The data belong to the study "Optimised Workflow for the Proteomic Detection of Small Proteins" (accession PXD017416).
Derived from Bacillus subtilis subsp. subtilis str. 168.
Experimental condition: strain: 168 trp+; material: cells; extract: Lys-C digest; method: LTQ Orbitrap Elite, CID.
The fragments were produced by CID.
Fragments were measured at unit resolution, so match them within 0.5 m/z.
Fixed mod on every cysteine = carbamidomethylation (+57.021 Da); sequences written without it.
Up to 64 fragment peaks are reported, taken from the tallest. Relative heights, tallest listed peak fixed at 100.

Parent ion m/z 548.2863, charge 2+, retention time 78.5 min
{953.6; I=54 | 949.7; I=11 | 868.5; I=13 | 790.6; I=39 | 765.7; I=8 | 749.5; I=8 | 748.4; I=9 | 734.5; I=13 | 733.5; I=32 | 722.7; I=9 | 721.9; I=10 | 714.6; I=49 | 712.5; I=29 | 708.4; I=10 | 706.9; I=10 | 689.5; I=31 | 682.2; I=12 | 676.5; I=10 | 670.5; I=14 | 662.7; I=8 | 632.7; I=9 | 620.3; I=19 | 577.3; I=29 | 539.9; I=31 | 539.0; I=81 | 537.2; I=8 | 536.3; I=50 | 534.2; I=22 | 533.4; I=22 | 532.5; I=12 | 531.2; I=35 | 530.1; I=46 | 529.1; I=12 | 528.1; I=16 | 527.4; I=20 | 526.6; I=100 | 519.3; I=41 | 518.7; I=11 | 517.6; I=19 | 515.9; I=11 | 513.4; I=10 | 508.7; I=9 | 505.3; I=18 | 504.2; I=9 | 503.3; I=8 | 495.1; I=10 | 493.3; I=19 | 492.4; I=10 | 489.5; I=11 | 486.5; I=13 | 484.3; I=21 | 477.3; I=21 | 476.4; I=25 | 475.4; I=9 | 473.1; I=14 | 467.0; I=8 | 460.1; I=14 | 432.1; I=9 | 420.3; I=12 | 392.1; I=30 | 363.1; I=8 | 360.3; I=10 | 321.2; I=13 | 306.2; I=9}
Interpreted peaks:
m/z 476.4: y4
m/z 577.3: y5
m/z 676.5: y6
m/z 733.5: y7
m/z 790.6: y8
m/z 953.6: y9
m/z 306.2: b2
m/z 363.1: b3
m/z 420.3: b4
m/z 519.3: b5
m/z 620.3: b6
m/z 539.0: precursor-H2O++
m/z 734.5: y7 isotope
Best hit: [+43.0058]-VYGGVTSIEK (very likely)
Calculated mass: 1094.5608 Da | Matched intensity: 29% | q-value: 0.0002 | Protein match: HTH-type transcriptional regulator IolR (iolR, P46337) | Taxon: Bacillus subtilis | Neutral mass: 1094.558 Da | Residues the ladder does not order: S7-K10